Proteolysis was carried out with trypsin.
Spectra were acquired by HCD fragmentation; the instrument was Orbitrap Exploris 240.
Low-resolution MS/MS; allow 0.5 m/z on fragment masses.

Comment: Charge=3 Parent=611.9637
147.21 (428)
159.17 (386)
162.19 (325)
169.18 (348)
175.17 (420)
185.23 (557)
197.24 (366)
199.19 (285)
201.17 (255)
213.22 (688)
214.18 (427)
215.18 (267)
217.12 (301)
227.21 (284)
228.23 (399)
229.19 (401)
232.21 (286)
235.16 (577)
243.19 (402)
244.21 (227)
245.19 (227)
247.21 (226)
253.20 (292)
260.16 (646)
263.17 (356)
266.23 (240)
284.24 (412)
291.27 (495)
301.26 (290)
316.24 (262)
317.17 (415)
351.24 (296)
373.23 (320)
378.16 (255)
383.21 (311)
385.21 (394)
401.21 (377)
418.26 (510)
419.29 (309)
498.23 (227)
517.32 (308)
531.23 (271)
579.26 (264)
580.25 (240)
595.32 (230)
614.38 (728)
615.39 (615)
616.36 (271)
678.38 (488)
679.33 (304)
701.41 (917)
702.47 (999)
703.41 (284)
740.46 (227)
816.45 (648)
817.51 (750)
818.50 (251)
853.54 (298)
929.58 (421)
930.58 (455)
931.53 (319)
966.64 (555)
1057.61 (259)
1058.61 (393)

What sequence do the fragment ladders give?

The 3+ precursor at m/z 611.9637 corresponds to a neutral mass of 1832.869 Da.

We read the y series from the C-terminus, starting from water plus a proton (19.018):
y1 175.17: +156.15 = R
y2 232.21: +57.04 = G
y3 418.26: +186.05 = W
y4 517.32: +99.06 = V
y5 614.38: +97.06 = P
y6 701.41: +87.03 = S
y7 816.45: +115.04 = D
y8 929.58: +113.13 = L/I
y9 1057.61: +128.03 = K/Q
How far from the last y ion to MH+? 776.27 = a gap that this step does not resolve

b series from the N-terminal end, starting value H+ (1.007):
b2 263.17: +262.16 = tentatively D + F, or D + M(+15.99), or M + M, or V + Y, order unknown
b3 378.16: +114.99 = D
b5 579.26: +201.10 = tentatively N + S, order unknown
b6 678.38: +99.12 = V

b 678.38 plus y 1057.61 differs from the neutral mass plus two protons by 98.89 = V

So far the sequence reads [262.16 Da]D[201.10 Da]VV(K/Q)LDSPVWGR, with masses in place of the unread parts. L = Leu or Ile.

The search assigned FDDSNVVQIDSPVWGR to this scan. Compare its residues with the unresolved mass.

262.16 = FD (calculated 262.095)
201.10 = SN (calculated 201.075)
Whole peptide: calculated 1832.869 Da, measured 1832.869.

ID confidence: high, 99%
Fragment matches: 159.17 is imm W | 175.17 is y1 | 232.21 is y2 | 235.16 is a2 | 263.17 is b2 | 351.24 is y6²⁺ | 378.16 is b3 | 418.26 is y3 | 517.32 is y4 | 579.26 is b5 | 614.38 is y5 | 678.38 is b6 | 701.41 is y6 | 816.45 is y7 | 929.58 is y8 | 1057.61 is y9